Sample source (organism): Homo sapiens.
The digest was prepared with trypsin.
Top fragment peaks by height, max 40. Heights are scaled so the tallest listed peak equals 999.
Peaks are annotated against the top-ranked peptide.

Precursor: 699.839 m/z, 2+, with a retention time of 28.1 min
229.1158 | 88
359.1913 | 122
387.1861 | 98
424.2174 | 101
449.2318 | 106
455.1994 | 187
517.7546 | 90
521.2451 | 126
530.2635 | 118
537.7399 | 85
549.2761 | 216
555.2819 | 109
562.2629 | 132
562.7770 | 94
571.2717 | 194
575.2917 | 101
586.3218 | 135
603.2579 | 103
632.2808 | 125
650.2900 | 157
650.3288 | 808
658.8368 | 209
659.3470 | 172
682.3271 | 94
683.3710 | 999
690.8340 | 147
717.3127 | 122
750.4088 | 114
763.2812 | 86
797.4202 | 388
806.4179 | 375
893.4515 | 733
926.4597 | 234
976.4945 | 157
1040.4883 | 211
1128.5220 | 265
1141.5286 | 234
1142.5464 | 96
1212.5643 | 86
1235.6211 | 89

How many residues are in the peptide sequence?
Residues: 13.

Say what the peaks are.
mz,ion
549.28,y4
650.33,y5 +T
806.42,y7 +GV
893.45,y8 +S
1040.49,y9 +M(+15.99)
1141.53,y10 +T
571.27,y10 2+
1212.56,y11 +A
359.19,b4
650.29,b7 +M(+15.99)SG
562.26,y10-H2O 2+
632.28,b7-H2O
690.83,prec-H2O 2+

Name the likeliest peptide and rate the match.
VSATM(+15.99)SGVTTC(+57.02)LR
Conf.: 0.99
Next best: -

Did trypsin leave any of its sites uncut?
None were missed.

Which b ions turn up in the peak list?
b4 and b7.

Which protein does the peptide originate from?
Tubulin beta-4A chain (TUBB4A, P04350), residues 229 to 241 (not unique: other genes encoding it, 6).